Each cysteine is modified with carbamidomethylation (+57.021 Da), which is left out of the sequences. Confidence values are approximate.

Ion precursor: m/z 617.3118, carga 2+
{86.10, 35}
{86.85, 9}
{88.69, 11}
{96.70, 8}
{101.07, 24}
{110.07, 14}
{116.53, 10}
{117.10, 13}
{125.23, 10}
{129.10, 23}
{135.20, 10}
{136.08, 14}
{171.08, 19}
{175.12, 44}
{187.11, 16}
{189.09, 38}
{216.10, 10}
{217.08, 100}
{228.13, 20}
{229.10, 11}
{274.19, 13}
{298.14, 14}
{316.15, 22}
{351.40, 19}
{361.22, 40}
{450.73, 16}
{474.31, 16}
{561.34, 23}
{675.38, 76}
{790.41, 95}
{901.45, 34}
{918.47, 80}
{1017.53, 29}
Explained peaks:
- y1, 175.12
- y2, 274.19
- y3, 361.22
- y4, 474.31
- y5, 561.34
- y6, 675.38
- y7, 790.41
- y8, 918.47
- b2, 217.08
- b3, 316.15
- y8-NH3, 901.45
- y8-H2O^2+, 450.73
- b3-H2O, 298.14
- a2, 189.09
- internal-SV, 187.11
- internal-VQ, 228.13
- imm. L/I, 86.10
- imm. Q, 101.07
Ranked matches:
- TDVQDNSISVR - confident
Calculated mass: 1232.5997 Da; Mass error: +7.6 ppm; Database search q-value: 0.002; Source protein: Fibronectin (Fn1, P11276); Location: 1641-1651; Specificity: one end was not made by the enzyme; Order taken from the database: T1-D2

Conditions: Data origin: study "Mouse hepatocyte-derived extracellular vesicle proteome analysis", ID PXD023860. Sample origin: Mus musculus. Recorded for this sample: strain: AML12; material: extracellular vesicles from hepatocyte conditioned medium; genotype: wild type; medium: serum-free medium; time: 48 h conditioning; extract: ultracentrifugation EV pellet. Digestion: trypsin. Measured on Q Exactive.